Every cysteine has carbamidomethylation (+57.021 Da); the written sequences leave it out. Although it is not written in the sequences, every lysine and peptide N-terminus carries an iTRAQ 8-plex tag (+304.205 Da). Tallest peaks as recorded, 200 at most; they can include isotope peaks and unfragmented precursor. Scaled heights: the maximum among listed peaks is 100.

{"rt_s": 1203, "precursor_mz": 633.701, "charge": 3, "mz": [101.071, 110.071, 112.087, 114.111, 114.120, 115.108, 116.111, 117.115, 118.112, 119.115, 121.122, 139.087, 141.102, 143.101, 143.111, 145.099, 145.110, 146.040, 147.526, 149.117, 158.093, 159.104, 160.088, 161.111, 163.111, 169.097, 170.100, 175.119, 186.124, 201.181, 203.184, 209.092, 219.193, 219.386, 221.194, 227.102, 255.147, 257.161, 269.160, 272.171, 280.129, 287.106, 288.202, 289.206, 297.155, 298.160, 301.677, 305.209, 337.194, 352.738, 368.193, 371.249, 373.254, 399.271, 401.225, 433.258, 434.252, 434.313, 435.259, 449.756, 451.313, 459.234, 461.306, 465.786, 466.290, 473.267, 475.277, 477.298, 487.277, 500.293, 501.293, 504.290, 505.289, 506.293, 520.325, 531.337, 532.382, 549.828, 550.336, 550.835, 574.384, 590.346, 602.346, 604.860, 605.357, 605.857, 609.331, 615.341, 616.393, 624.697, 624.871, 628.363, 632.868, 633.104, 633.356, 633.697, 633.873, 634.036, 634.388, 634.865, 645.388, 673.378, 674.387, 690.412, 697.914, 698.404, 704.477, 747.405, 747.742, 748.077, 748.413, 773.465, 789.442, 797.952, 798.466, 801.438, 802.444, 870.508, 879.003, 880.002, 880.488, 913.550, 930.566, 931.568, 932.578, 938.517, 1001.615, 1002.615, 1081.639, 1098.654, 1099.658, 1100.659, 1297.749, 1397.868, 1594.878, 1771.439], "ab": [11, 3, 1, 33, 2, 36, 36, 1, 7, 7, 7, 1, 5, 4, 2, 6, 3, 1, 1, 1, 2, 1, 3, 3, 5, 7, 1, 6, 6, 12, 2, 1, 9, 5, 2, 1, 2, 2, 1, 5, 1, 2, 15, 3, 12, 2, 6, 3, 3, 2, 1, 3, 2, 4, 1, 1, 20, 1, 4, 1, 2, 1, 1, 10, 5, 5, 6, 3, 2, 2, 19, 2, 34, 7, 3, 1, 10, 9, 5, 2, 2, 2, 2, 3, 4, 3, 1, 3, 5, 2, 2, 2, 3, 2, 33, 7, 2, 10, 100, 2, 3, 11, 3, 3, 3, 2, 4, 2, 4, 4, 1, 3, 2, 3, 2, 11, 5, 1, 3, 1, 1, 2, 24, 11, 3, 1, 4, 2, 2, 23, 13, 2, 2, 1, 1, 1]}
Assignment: EAPAQPAPEKPR, confident, 99%
Molecular formula: C70[13C]14H139N23[15N]2O24; Bonds covered: 10 of 11; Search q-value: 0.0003; Organism: Penaeus vannamei; Precursor neutral mass: 1898.081 Da; Residues the ladder does not order: P8-E9
Fragment assignments: 101.071 [imm Q]; 112.087 [imm R-NH3]; 114.111 [reporter ion]; 114.120 [reporter ion]; 115.108 [reporter ion]; 116.111 [reporter ion]; 117.115 [reporter ion]; 118.112 [reporter ion]; 119.115 [reporter ion]; 121.122 [reporter ion]; 141.102 [AP-CO internal]; 158.093 [y1-NH3]; 169.097 [AP internal]; 170.100 [AP internal M+1]; 175.119 [y1]; 209.092 [PE-H2O internal]; 227.102 [PE internal]; 255.147 [y2-NH3]; 272.171 [y2]; 297.155 [PAQ internal]; 298.160 [PAQ internal M+1]; 305.209 [cleaved tag]; 352.738 [y3++]; 368.193 [APAQ internal]; 433.258 [y9+++]; 434.252 [b1]; 435.259 [b1 M+1]; 465.786 [y5++]; 466.290 [y5++ M+1]; 477.298 [a2]; 487.277 [b2-H2O]; 505.289 [b2]; 506.293 [b2 M+1]; 549.828 [y7++]; 602.346 [b3]; 604.860 [y8-H2O++]; 605.357 [y8-NH3++]; 605.857 [y8-NH3++ M+1]; 633.697 [parent+++]; 634.036 [parent+++ M+1]; 645.388 [a4]; 673.378 [b4]; 674.387 [b4 M+1]; 697.914 [y10++]; 704.477 [y3]; 801.438 [b5]; 802.444 [b5 M+1]; 880.488 [b6-H2O]; 913.550 [y5-NH3]; 930.566 [y5]; 931.568 [y5 M+1]; 932.578 [y5 M+2]; 1001.615 [y6]; 1002.615 [y6 M+1]; 1081.639 [y7-NH3]; 1098.654 [y7]; 1099.658 [y7 M+1]; 1100.659 [y7 M+2]; 1297.749 [y9]

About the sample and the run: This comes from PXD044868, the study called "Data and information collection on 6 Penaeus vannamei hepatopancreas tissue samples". The sample was obtained from Penaeus vannamei. Sample details: material: hepatopancreas; treatment: white spot syndrome virus infection; time: 12 h post infection. Proteins were cut into peptides with trypsin. Measurements were performed with Q Exactive HF as the instrument.